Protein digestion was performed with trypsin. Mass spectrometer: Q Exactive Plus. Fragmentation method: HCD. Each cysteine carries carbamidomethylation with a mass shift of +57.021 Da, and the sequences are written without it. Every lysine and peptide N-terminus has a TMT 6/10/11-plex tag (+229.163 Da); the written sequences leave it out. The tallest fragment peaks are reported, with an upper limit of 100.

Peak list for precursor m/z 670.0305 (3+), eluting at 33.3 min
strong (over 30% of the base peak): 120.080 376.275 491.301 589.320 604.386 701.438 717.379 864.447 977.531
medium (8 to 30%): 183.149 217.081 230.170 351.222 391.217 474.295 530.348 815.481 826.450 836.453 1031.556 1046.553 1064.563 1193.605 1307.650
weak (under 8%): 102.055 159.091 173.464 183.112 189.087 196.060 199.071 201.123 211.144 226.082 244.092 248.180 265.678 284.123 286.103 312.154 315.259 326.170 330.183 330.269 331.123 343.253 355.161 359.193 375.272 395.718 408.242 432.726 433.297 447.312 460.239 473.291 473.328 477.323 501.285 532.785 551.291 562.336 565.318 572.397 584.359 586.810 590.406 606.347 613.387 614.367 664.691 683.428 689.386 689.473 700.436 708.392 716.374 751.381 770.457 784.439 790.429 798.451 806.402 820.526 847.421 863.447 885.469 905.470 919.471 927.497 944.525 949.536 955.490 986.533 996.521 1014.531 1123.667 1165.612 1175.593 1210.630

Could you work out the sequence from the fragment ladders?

Precursor m/z 670.0305, charge 3+, neutral mass 2007.070 Da.

y ladder from the C-terminus, baseline water + proton = 19.018:
y1 376.275: +357.257 = K(+229.16)
y2 491.301: +115.026 = D
y3 604.386: +113.085 = L/I
y4 701.438: +97.052 = P
y5 815.481: +114.043 = N
y6 944.525: +129.044 = E
y7 1031.556: +87.031 = S
From the final y ion to the full peptide (MH+): 976.52 = a gap, left open

b ions, from the N-terminus, starting at a proton (1.007):
b1 343.253: +342.246 = L/I with the terminal +229.16
b2 474.295: +131.042 = M
b3 589.320: +115.025 = D
b4 717.379: +128.059 = Q
b5 864.447: +147.068 = F
b6 977.531: +113.084 = L/I
b7 1064.563: +87.032 = S
b8 1193.605: +129.042 = E
b9 1307.650: +114.045 = N

The matching sequence is LMDQFLSENPLDK, which has a calculated mass of 2007.075 Da. Caveat: nothing in these steps tells L from I.

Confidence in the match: secure, 99%
Fragment matches: 102.06 Imm-E; 120.08 Imm-F; 183.11 int LS-H2O; 183.15 int PL-CO; 189.09 int SE-CO; 199.07 int SE-H2O; 201.12 int LS; 211.14 int PL; 217.08 int SE; 230.17 tag ion; 244.09 int DQ; 315.26 a1; 326.17 int PLD; 331.12 int SEN; 343.25 b1; 351.22 y4 2+; 376.28 y1; 408.24 y5 2+; 473.29 y2-H2O; 474.30 b2; 491.30 y2; 589.32 b3; 604.39 y3; 683.43 y4-H2O; 689.39 a4; 701.44 y4; 717.38 b4; 798.45 y5-NH3; 815.48 y5; 836.45 a5; 847.42 b5-NH3; 864.45 b5; 927.50 y6-NH3; 944.53 y6; 949.54 a6; 977.53 b6; 1014.53 y7-NH3; 1031.56 y7; 1046.55 b7-H2O; 1064.56 b7; 1165.61 a8; 1175.59 b8-H2O; 1193.61 b8; 1307.65 b9